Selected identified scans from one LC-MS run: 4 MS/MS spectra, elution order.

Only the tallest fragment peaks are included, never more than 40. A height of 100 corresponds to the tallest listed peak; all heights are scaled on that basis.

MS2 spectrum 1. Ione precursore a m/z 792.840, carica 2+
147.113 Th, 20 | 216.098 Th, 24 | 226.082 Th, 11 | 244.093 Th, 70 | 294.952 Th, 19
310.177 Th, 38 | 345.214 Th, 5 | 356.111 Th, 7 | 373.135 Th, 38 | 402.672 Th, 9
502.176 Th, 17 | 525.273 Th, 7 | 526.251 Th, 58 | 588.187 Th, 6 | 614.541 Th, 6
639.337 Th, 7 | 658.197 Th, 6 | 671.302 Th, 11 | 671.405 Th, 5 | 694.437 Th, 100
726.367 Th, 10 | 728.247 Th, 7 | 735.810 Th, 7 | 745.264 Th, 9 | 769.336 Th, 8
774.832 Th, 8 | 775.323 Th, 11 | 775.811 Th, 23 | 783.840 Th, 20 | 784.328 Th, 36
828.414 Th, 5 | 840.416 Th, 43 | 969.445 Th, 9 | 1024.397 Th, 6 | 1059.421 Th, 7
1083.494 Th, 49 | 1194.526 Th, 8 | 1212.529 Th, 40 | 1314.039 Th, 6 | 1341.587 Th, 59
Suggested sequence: NEEENENSISQ[Deamidated]YK (high)
Fragment assignments:
147.113 Th, 20 (y1) | 216.098 Th, 24 (a2) | 226.082 Th, 11 (b2-H2O) | 244.093 Th, 70 (b2) | 294.952 Th, 19 (unknown)
310.177 Th, 38 (y2) | 345.214 Th, 5 (unknown) | 356.111 Th, 7 (b3-NH3) | 373.135 Th, 38 (b3) | 402.672 Th, 9 (unknown)
502.176 Th, 17 (b4) | 525.273 Th, 7 (unknown) | 526.251 Th, 58 (y4) | 588.187 Th, 6 (unknown) | 614.541 Th, 6 (unknown)
639.337 Th, 7 (y5) | 658.197 Th, 6 (unknown) | 671.302 Th, 11 (y11^2) | 671.405 Th, 5 (unknown) | 694.437 Th, 100 (unknown)
726.367 Th, 10 (y6) | 728.247 Th, 7 (b6-NH3) | 735.810 Th, 7 (y12^2) | 745.264 Th, 9 (b6) | 769.336 Th, 8 (unknown)
774.832 Th, 8 (unknown) | 775.323 Th, 11 (unknown) | 775.811 Th, 23 (unknown) | 783.840 Th, 20 (prec-H2O^2) | 784.328 Th, 36 (prec-NH3^2)
828.414 Th, 5 (unknown) | 840.416 Th, 43 (y7) | 969.445 Th, 9 (y8) | 1024.397 Th, 6 (unknown) | 1059.421 Th, 7 (b9)
1083.494 Th, 49 (y9) | 1194.526 Th, 8 (y10-H2O) | 1212.529 Th, 40 (y10) | 1314.039 Th, 6 (unknown) | 1341.587 Th, 59 (y11)

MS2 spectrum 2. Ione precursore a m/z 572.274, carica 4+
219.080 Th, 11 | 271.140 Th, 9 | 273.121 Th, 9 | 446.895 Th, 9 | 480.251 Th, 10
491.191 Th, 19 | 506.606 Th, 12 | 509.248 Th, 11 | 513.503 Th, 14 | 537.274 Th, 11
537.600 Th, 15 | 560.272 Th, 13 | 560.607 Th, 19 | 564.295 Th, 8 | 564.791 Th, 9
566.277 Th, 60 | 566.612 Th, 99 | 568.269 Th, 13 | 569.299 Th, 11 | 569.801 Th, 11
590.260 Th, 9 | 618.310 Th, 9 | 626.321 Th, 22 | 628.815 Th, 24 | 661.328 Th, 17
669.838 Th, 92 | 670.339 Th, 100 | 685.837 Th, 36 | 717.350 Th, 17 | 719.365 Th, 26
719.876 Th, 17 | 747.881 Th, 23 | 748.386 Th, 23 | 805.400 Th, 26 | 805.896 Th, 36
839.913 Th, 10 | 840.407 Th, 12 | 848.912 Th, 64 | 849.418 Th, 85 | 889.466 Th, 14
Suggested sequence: MSTNGVSN[Deamidated]GVSNGLHLHSNGFR (high)
Fragment assignments:
219.080 Th, 11 (b2) | 271.140 Th, 9 (int(NGV)) | 273.121 Th, 9 (int(TNG)) | 446.895 Th, 9 (y12^3) | 480.251 Th, 10 (unknown)
491.191 Th, 19 (b5) | 506.606 Th, 12 (unknown) | 509.248 Th, 11 (unknown) | 513.503 Th, 14 (unknown) | 537.274 Th, 11 (y15^3)
537.600 Th, 15 (unknown) | 560.272 Th, 13 (unknown) | 560.607 Th, 19 (unknown) | 564.295 Th, 8 (unknown) | 564.791 Th, 9 (unknown)
566.277 Th, 60 (y16^3) | 566.612 Th, 99 (y16^3 isotope) | 568.269 Th, 13 (unknown) | 569.299 Th, 11 (y10^2) | 569.801 Th, 11 (y10^2 isotope)
590.260 Th, 9 (b6) | 618.310 Th, 9 (y18^3) | 626.321 Th, 22 (y11^2) | 628.815 Th, 24 (unknown) | 661.328 Th, 17 (y12-NH3^2)
669.838 Th, 92 (y12^2) | 670.339 Th, 100 (y12^2 isotope) | 685.837 Th, 36 (unknown) | 717.350 Th, 17 (y6) | 719.365 Th, 26 (y13^2)
719.876 Th, 17 (unknown) | 747.881 Th, 23 (y14^2) | 748.386 Th, 23 (y14^2 isotope) | 805.400 Th, 26 (y15^2) | 805.896 Th, 36 (y15^2 isotope)
839.913 Th, 10 (y16-H2O^2) | 840.407 Th, 12 (y16-NH3^2) | 848.912 Th, 64 (y16^2) | 849.418 Th, 85 (y16^2 isotope) | 889.466 Th, 14 (unknown)

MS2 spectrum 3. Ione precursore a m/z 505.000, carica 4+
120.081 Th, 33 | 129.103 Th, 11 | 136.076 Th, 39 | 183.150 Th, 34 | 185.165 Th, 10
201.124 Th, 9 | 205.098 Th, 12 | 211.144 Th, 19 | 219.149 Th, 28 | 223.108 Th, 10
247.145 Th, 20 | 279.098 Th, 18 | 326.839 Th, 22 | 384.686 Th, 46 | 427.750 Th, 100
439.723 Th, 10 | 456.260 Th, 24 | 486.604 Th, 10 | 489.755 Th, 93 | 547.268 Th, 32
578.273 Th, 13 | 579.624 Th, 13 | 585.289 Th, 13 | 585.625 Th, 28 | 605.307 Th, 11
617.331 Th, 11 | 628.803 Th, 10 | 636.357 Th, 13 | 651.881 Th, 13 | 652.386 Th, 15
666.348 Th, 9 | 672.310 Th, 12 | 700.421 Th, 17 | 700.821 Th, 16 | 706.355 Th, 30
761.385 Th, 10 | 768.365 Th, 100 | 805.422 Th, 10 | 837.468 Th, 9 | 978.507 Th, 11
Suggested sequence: FVEQLGSYDPLPNSHGEK (fairly high)
Fragment assignments:
120.081 Th, 33 (imm F) | 129.103 Th, 11 (y1-H2O) | 136.076 Th, 39 (imm Y) | 183.150 Th, 34 (int(PL-CO)) | 185.165 Th, 10 (unknown)
201.124 Th, 9 (unknown) | 205.098 Th, 12 (unknown) | 211.144 Th, 19 (int(PL)) | 219.149 Th, 28 (a2) | 223.108 Th, 10 (unknown)
247.145 Th, 20 (b2) | 279.098 Th, 18 (int(YD)) | 326.839 Th, 22 (y9^3) | 384.686 Th, 46 (y7^2) | 427.750 Th, 100 (unknown)
439.723 Th, 10 (unknown) | 456.260 Th, 24 (unknown) | 486.604 Th, 10 (unknown) | 489.755 Th, 93 (y9^2) | 547.268 Th, 32 (y10^2)
578.273 Th, 13 (unknown) | 579.624 Th, 13 (unknown) | 585.289 Th, 13 (unknown) | 585.625 Th, 28 (unknown) | 605.307 Th, 11 (unknown)
617.331 Th, 11 (b5) | 628.803 Th, 10 (y11^2) | 636.357 Th, 13 (unknown) | 651.881 Th, 13 (unknown) | 652.386 Th, 15 (unknown)
666.348 Th, 9 (unknown) | 672.310 Th, 12 (y12^2) | 700.421 Th, 17 (unknown) | 700.821 Th, 16 (y13^2) | 706.355 Th, 30 (unknown)
761.385 Th, 10 (b7) | 768.365 Th, 100 (y7) | 805.422 Th, 10 (unknown) | 837.468 Th, 9 (unknown) | 978.507 Th, 11 (y9)

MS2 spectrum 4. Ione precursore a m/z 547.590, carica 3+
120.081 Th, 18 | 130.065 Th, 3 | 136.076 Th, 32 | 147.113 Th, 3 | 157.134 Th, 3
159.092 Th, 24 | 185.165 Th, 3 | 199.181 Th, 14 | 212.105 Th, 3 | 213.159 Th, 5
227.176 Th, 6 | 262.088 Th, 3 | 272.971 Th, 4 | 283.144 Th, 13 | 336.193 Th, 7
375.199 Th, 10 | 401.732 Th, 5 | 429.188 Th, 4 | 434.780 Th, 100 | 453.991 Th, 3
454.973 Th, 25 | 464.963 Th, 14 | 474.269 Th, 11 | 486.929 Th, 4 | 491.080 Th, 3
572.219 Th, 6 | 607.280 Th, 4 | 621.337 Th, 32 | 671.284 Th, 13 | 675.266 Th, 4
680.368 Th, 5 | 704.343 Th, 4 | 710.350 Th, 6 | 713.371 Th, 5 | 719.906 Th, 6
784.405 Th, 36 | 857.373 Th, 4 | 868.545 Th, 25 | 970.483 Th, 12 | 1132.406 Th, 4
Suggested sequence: YFGGM[Oxidation]VWYFVNNK (high)
Fragment assignments:
120.081 Th, 18 (imm F) | 130.065 Th, 3 (unknown) | 136.076 Th, 32 (imm Y) | 147.113 Th, 3 (y1) | 157.134 Th, 3 (unknown)
159.092 Th, 24 (imm W) | 185.165 Th, 3 (unknown) | 199.181 Th, 14 (unknown) | 212.105 Th, 3 (unknown) | 213.159 Th, 5 (unknown)
227.176 Th, 6 (unknown) | 262.088 Th, 3 (int(GGM[Oxidation])) | 272.971 Th, 4 (unknown) | 283.144 Th, 13 (a2) | 336.193 Th, 7 (unknown)
375.199 Th, 10 (y3) | 401.732 Th, 5 (unknown) | 429.188 Th, 4 (unknown) | 434.780 Th, 100 (unknown) | 453.991 Th, 3 (unknown)
454.973 Th, 25 (unknown) | 464.963 Th, 14 (unknown) | 474.269 Th, 11 (y4) | 486.929 Th, 4 (unknown) | 491.080 Th, 3 (unknown)
572.219 Th, 6 (b5) | 607.280 Th, 4 (unknown) | 621.337 Th, 32 (y5) | 671.284 Th, 13 (b6) | 675.266 Th, 4 (unknown)
680.368 Th, 5 (unknown) | 704.343 Th, 4 (unknown) | 710.350 Th, 6 (unknown) | 713.371 Th, 5 (unknown) | 719.906 Th, 6 (unknown)
784.405 Th, 36 (y6) | 857.373 Th, 4 (b7) | 868.545 Th, 25 (unknown) | 970.483 Th, 12 (y7) | 1132.406 Th, 4 (unknown)

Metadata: This sample is of Homo sapiens origin. Protease: trypsin. The data were collected using HCD fragmentation.